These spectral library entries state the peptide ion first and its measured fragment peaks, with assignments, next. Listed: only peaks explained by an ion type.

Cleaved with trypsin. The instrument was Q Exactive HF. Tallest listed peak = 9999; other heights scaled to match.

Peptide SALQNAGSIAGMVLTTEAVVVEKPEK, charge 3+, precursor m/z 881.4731
157.1330|1230 [AL-CO internal]
158.0921|1238 [NA-CO internal]
159.0760|3571 [b2]
185.1280|1075 [AL internal]
186.0872|3432 [NA internal]
201.1233|958 [SI internal]
203.1021|1123 [TT internal]
231.0960|1074 [TE internal]
242.1490|5956 [y4-H2O++]
243.1085|1661 [QN internal]
254.1497|947 [b3-H2O]
258.1440|1566 [y2-H2O]
272.1594|5229 [b3]
330.1403|859 [NAGS internal]
355.1986|900 [y3-H2O]
356.1934|1059 [LQN internal]
359.1739|1119 [AGMV internal]
373.2065|9374 [y3]
382.2101|900 [b4-H2O]
400.2187|1030 [b4]
497.2374|3313 [b5-NH3]
501.2997|6703 [y4]
568.2800|1097 [b6-NH3]
585.2991|1557 [b6]
630.3493|4528 [y5]
729.4133|5551 [y6]
828.4805|5361 [y7]
900.9962|1064 [y17++]
927.5522|3984 [y8]
998.5795|4763 [y9]
1029.5586|2829 [y20++]
1127.6238|3059 [y10]
1228.6807|6078 [y11]
1329.7310|8276 [y12]
1442.8036|9999 [y13]
1541.8669|4367 [y14]
1729.9464|2729 [y16]
1800.9531|2937 [y17]
Probability correct: 99%

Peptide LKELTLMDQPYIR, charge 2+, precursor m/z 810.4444
175.1187|1405 [y1]
242.1855|4838 [b2]
371.2282|7197 [b3]
548.3209|1356 [y4]
585.3542|1500 [b5]
676.3745|9999 [y5]
791.3994|2401 [y6]
922.4405|4245 [y7]
1035.5342|5390 [y8]
1136.5697|7753 [y9]
1249.6454|2495 [y10]
1378.7014|6401 [y11]
Probability correct: 99%

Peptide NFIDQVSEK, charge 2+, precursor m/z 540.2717
234.1229|9999 [a2]
244.0919|1688 [DQ internal]
258.1433|424 [y2-H2O]
262.1177|1926 [b2]
276.1541|475 [y2]
343.1602|528 [DQV internal]
357.1755|1296 [IDQ internal]
363.1859|4697 [y3]
375.1999|569 [b3]
462.2555|1528 [y4]
590.3097|606 [y5]
705.3392|4960 [y6]
818.4209|4440 [y7]
Probability correct: 99%